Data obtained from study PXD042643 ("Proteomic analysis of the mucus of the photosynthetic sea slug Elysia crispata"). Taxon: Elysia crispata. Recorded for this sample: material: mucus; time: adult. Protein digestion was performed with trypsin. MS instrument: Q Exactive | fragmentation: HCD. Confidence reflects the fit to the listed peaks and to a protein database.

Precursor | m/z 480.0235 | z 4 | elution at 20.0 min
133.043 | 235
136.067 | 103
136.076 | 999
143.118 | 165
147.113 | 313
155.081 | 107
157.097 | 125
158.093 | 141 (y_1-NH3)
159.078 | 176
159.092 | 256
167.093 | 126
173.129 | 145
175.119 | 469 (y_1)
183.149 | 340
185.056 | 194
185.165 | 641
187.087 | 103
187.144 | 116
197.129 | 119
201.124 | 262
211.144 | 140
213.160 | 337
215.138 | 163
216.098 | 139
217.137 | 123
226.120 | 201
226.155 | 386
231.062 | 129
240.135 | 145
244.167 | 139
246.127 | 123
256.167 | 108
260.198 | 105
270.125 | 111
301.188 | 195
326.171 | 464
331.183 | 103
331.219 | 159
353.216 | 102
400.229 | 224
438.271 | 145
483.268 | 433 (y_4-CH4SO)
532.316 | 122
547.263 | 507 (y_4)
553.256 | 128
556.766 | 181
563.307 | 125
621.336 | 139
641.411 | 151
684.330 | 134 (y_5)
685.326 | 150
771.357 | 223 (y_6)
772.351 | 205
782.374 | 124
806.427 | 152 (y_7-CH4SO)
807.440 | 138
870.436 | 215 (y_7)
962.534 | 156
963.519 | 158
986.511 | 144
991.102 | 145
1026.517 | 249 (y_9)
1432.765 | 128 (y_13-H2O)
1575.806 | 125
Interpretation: IKPKPIDVGVVSHPM[Oxidation]QR
ID confidence: 0.90
Close rivals: none
Mods: oxidation on M15
Chemical formula: C85H145N25O23S
Matched intensity: 20%
From protein: Actin-related protein 3 (RRG08_008804, A0AAE0Z9E2)
Observed mass: 1916.065 Da